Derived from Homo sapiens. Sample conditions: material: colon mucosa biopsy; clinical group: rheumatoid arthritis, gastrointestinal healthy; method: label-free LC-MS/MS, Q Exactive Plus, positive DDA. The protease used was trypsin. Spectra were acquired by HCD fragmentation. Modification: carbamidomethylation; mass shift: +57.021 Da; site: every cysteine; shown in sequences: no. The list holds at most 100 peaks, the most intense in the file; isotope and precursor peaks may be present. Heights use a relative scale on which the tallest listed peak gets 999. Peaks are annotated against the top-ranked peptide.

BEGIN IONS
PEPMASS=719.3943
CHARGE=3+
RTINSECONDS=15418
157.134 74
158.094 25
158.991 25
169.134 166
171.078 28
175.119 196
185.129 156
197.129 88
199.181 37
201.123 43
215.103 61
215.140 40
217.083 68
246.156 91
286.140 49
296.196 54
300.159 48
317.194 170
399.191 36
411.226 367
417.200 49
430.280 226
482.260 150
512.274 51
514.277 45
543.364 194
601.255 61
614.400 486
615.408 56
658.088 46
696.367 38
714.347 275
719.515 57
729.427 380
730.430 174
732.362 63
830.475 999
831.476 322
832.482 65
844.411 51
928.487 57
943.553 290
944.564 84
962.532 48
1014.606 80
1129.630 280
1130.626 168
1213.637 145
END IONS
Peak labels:
175.119 y1 +R
246.156 y2 +A
317.194 y3 +A
430.280 y4 +L
543.364 y5 +L
614.400 y6 +A
729.427 y7 +D
830.475 y8 +T
943.553 y9 +I
1014.606 y10 +A
1129.630 y11 +D
185.129 b2 +LA
732.362 b7
928.487 b9 +PV
158.094 y1-NH3
714.347 b7-H2O
157.134 a2
169.134 internal-PV-CO
197.129 internal-PV
215.103 internal-VD
215.140 internal-LT
217.083 internal-TD
286.140 internal-VDA
296.196 internal-PVV
300.159 internal-DAI
411.226 internal-PVVD
417.200 internal-SDLT
482.260 internal-PVVDA
615.408 y6 isotope
730.430 y7 isotope
831.476 y8 isotope
832.482 y8 2nd isotope
944.564 y9 isotope
1130.626 y11 isotope
Peptide candidates:
* LAMSDLTPVVDAITDALLAAR (0.99)
Modifications: none
Error: +2.4 ppm
Explained intensity: 89%
Backbone bonds with an ion: 14 of 20
From protein: 11-beta-hydroxysteroid dehydrogenase type 2 (HSD11B2, P80365)
Neutral mass: 2155.161 Da